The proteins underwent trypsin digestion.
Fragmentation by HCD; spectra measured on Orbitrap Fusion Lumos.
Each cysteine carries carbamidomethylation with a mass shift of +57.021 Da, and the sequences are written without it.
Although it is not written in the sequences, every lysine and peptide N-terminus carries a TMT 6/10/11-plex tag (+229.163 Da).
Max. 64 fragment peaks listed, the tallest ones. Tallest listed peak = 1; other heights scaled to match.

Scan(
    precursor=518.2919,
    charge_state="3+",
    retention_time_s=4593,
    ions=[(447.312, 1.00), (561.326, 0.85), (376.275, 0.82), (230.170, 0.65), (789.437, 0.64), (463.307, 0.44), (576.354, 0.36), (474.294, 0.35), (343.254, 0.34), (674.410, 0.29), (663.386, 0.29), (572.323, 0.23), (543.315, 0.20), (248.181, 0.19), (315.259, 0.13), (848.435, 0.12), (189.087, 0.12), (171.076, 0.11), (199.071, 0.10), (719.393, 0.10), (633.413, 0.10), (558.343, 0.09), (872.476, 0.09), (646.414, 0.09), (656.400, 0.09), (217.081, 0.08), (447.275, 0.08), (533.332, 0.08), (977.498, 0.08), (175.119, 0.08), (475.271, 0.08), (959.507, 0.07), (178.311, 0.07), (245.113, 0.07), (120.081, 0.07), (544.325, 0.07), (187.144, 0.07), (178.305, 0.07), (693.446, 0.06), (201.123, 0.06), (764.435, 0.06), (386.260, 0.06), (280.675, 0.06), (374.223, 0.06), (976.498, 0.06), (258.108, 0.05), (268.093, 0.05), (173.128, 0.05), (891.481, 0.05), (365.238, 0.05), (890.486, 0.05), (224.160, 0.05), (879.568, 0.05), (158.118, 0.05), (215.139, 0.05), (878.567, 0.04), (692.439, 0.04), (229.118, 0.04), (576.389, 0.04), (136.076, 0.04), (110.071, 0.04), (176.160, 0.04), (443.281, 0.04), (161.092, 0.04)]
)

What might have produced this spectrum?
IMSIDTSEAK, almost certain

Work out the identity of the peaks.
161.092 internal TS-CO, 171.076 internal TS-H2O, 173.128 internal SI-CO, 189.087 internal TS, 199.071 internal DT-H2O, 201.123 internal SI, 217.081 internal DT, 224.160 y2++, 229.118 internal ID, 230.170 intact tag, 315.259 a1, 343.254 b1, 376.275 y1, 447.312 y2, 474.294 b2, 533.332 a3, 543.315 b3-H2O, 558.343 y3-H2O, 561.326 b3, 576.354 y3, 646.414 a4, 656.400 b4-H2O, 663.386 y4, 674.410 b4, 764.435 y5, 789.437 b5, 872.476 b6-H2O, 890.486 b6, 891.481 b6 iso1, 959.507 b7-H2O

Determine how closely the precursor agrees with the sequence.
Calculated m/z 518.2934 implies an error of -2.9 ppm.

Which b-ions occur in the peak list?
b1, b2, b3, b4, b5 and b6.

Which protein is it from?
Xanthine dehydrogenase/oxidase (Xdh, Q00519), residues 620 to 629.

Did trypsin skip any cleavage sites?
Missed sites: 0.